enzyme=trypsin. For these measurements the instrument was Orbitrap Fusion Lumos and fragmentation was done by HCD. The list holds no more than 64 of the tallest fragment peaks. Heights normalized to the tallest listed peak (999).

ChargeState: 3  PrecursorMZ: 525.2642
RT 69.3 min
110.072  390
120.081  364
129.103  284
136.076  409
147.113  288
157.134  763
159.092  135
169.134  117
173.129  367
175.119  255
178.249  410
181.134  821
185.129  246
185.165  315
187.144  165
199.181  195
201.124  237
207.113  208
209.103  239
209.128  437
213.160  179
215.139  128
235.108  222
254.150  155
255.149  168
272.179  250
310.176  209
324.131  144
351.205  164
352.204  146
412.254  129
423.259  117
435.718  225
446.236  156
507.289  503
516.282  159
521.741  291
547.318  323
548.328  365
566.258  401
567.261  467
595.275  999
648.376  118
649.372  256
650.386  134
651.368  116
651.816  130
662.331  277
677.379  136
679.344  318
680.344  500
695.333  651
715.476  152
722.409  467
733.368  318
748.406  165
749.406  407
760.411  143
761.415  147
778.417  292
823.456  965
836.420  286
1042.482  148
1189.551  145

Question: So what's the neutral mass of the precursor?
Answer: Neutral mass = 3 × (m/z − 1.00728) = 1572.771 Da.

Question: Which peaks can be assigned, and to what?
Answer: y1 +R (175.119) | y6 (662.331) | y7 +A (733.368) | y8(2+) +H (435.718) | y10 +GD (1042.482) | y10(2+) (521.741) | y11 +F (1189.551) | y11(2+) (595.275) | y12(2+) +I (651.816) | y13(2+) +S (695.333) | b2 +AL (185.129) | b3-18 (254.150) | a2 (157.134) | internal DHA (324.131) | immonium H (110.072) | immonium F (120.081)

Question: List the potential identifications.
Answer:
  ALSIFGDHADVMAAR - confident

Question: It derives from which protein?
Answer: Pyruvate:ferredoxin oxidoreductase (Moth_0064, Q2RMD6), residues 118 to 132 (shared; other genes: 1).